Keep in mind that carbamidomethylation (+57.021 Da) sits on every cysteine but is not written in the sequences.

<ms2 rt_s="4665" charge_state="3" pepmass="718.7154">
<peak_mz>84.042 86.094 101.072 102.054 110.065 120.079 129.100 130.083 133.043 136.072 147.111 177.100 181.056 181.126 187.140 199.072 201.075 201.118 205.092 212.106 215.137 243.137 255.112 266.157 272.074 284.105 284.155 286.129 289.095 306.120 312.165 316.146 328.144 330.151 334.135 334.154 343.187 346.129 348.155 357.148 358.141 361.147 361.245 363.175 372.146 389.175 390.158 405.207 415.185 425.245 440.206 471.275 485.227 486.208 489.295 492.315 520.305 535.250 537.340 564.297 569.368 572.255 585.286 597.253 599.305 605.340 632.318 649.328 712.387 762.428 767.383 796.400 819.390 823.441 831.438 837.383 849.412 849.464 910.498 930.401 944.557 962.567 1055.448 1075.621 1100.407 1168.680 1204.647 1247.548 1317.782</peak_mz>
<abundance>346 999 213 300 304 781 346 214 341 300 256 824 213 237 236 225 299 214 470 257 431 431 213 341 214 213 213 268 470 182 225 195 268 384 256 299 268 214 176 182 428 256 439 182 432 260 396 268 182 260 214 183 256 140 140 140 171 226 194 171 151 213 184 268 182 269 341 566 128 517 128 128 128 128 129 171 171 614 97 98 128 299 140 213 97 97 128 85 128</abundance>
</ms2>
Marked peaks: 84.042 Imm-E-H2O, 86.094 Imm-L/I, 101.072 Imm-Q, 102.054 Imm-E, 120.079 Imm-F, 129.100 y1-H2O, 130.083 y1-NH3, 133.043 Imm-C(cam), 147.111 y1, 177.100 a2, 181.126 y3++, 205.092 b2, 330.151 internal FEA-H2O, 334.135 b3, 348.155 internal FEA, 361.245 y3, 425.245 y7++, 471.275 y4-H2O, 489.295 y4, 632.318 y5-NH3, 649.328 y5, 762.428 y6, 819.390 b8-H2O, 831.438 y7-H2O, 837.383 b8, 849.464 y7, 944.557 y8-H2O, 962.567 y8, 1075.621 y9, 1204.647 y10, 1317.782 y11
Plausible peptides:
1. GFEAMSTLIELLSLCQTLK	0.99
PTMs: only the fixed ones; Monoisotopic mass: 2153.1112 Da; Mass error: +6.1 ppm; Bond coverage: 12 of 18; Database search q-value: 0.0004; Organism: Helicobacter pylori

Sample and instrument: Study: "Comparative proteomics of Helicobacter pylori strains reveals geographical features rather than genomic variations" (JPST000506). Recorded for this sample: organism: Helicobacter pylori. Peptides were produced with trypsin as the protease.